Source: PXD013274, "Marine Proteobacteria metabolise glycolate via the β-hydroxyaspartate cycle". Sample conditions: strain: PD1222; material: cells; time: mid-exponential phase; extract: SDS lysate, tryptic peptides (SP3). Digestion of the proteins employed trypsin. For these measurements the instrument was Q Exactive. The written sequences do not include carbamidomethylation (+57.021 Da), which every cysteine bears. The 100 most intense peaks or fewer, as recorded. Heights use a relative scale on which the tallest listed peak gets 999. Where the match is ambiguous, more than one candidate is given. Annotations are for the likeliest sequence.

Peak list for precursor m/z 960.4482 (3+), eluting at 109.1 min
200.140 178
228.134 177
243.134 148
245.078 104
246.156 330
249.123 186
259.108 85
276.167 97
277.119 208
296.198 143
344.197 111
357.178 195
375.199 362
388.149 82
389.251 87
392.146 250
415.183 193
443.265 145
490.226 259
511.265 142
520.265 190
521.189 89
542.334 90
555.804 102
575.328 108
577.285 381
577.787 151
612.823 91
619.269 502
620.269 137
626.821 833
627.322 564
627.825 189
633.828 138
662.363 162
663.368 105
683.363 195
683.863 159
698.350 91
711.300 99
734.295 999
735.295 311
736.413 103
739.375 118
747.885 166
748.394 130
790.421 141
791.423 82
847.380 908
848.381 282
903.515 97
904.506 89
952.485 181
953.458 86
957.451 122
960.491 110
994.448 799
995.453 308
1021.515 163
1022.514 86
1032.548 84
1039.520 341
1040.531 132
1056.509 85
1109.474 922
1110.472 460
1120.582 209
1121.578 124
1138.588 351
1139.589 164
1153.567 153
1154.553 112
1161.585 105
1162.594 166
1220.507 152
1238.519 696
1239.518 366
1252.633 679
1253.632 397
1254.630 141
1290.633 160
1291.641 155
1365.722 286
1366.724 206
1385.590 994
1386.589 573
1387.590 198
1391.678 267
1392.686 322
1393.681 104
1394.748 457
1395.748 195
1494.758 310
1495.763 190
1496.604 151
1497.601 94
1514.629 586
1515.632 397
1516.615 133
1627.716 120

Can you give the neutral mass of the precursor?
Neutral mass = 3 × (m/z − 1.00728) = 2878.323 Da.

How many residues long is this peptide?
25 residues.

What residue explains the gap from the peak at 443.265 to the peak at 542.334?
The spacing of 99.069 matches valine (V), whose residue mass is 99.068.

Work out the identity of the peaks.
int NI-CO 200.140 | int NI 228.134 | int IE 243.134 | int ED 245.078 | y2 246.156 | int EF-CO 249.123 | int EF-H2O 259.108 | int EF 277.119 | b3 296.198 | int PVF 344.197 | int NIE 357.178 | y3 375.199 | int FED 392.146 | b4 443.265 | y4 490.226 | b10²⁺ 520.265 | int EFED 521.189 | b5 542.334 | y5 619.269 | y5+i 620.269 | b12²⁺ 626.821 | b12²⁺+i 627.322 | b12²⁺+2i 627.825 | b13²⁺ 683.363 | b13²⁺+i 683.863 | y6 734.295 | y6+i 735.295 | b7 736.413 | b14-NH3²⁺ 739.375 | b14²⁺ 747.885 | y7 847.380 | y7+i 848.381 | b9 952.485 | y8 994.448 | y8+i 995.453 | b10-H2O 1021.515 | b10-H2O+i 1022.514 | b10 1039.520 | b10+i 1040.531 | y9 1109.474 | y9+i 1110.472 | b11-H2O 1120.582 | b11-H2O+i 1121.578 | b11 1138.588 | b11+i 1139.589 | y10-H2O 1220.507 | y10 1238.519 | y10+i 1239.518 | b12 1252.633 | b12+i 1253.632 | b12+2i 1254.630 | b13 1365.722 | b13+i 1366.724 | y11 1385.590 | y11+i 1386.589 | y11+2i 1387.590 | b14 1494.758 | b14+i 1495.763 | y12 1514.629 | y12+i 1515.632 | y13 1627.716

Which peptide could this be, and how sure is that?
VPVFVGHSESVNIEFEDFLDEDEAR (confident)

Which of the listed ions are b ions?
b3, b4, b5, b7, b9, b10, b11, b12, b13 and b14.

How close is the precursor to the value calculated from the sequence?
The error is -2.4 ppm, given a calculated m/z of 960.4505.

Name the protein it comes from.
Aspartate-semialdehyde dehydrogenase (asd, A1B5R5), residues 237 to 261.